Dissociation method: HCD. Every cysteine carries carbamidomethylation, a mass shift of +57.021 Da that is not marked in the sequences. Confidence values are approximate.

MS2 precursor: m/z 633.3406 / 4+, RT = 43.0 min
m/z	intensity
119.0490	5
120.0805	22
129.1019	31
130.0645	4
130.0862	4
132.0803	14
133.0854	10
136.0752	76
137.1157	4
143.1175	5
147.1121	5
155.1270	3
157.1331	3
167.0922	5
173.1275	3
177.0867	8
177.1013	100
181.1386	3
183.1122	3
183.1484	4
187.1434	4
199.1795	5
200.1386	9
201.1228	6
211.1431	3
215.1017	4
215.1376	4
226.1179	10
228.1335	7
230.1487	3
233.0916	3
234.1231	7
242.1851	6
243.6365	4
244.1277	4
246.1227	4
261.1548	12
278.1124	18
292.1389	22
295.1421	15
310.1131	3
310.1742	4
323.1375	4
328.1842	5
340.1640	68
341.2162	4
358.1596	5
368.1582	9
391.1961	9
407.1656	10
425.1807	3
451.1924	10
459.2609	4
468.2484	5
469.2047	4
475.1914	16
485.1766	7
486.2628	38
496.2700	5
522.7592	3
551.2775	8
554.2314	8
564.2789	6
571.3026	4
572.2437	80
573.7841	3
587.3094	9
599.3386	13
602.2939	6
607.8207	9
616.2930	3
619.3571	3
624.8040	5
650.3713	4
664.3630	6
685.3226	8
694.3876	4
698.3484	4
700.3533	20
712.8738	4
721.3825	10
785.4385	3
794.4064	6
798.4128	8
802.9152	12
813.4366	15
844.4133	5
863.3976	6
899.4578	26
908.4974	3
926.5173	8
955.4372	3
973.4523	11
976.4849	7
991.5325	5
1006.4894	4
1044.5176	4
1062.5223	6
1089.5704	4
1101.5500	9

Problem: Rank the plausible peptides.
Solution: [Carbamyl]-ATLKDQLIYNLLKEEQTPQNK
Confidence: very strong

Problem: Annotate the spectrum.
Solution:
| m/z | ion |
|---|---|
| 129.1019 | y1-18 |
| 130.0862 | y1-17 |
| 136.0752 | imm Y |
| 147.1121 | y1 |
| 243.6365 | y4^2+ |
| 244.1277 | y2-17 |
| 261.1548 | y2 |
| 341.2162 | NLL internal |
| 391.1961 | IYN internal |
| 486.2628 | y4 |
| 551.2775 | y9^2+ |
| 587.3094 | y5 |
| 607.8207 | y10^2+ |
| 664.3630 | y11^2+ |
| 698.3484 | y6-17 |
| 700.3533 | b6 |
| 712.8738 | y12-17^2+ |
| 721.3825 | y12^2+ |
| 794.4064 | y13-17^2+ |
| 802.9152 | y13^2+ |
| 813.4366 | b7 |
| 844.4133 | y7 |
| 908.4974 | b15^2+ |
| 926.5173 | b8 |
| 955.4372 | y8-18 |
| 973.4523 | y8 |
| 1101.5500 | y9 |

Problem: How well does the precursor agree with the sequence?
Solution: Since the calculated m/z is 633.3432, the error works out to -4.2 ppm.